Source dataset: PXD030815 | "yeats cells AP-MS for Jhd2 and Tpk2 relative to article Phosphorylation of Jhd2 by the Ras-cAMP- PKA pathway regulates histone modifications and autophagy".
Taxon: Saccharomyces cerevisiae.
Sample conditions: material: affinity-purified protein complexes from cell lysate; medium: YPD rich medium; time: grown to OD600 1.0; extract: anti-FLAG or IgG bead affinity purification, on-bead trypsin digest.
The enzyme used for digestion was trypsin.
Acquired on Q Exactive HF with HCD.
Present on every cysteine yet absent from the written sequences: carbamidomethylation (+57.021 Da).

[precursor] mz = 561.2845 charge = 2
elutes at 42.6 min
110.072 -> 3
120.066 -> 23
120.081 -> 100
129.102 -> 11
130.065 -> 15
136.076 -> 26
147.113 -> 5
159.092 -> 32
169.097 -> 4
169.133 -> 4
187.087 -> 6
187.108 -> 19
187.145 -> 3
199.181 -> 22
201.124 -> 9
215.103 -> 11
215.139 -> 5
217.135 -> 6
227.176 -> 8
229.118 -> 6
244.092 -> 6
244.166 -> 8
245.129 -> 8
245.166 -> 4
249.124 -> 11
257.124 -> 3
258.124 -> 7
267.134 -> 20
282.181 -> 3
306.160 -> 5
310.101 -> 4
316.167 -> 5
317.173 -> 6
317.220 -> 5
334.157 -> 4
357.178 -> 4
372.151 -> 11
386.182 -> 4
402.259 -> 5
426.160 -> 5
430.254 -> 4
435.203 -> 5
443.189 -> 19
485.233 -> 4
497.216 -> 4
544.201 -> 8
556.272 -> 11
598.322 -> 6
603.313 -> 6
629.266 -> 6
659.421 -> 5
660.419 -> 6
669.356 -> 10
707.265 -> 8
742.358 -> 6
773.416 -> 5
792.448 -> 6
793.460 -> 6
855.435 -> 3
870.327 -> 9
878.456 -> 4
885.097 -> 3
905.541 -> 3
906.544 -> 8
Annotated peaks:
120.066	y1
267.134	y2
227.176	b2
598.322	b5
669.356	b6
855.435	b7
249.124	y2-H2O
435.203	y3-H2O
199.181	a2
357.178	int IDQ
372.151	int DQQ
386.182	int QAW
443.189	int DQQA
485.233	int IDQQ
120.081	imm F
159.092	imm W
What it could be:
#1 IIDQQAWFT (confidence 0.98)
Modifications: none
Chemical formula: C53H76N12O15
Calculated mass: 1120.5553 Da
Error: -0.8 ppm
Explained intensity: 47%
Bond coverage: 5 of 8
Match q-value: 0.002
Protein match: Elongation factor 3A (YEF3, P16521)
Protein positions: 377-385
Order not fixed by the main ion series: D3-Q5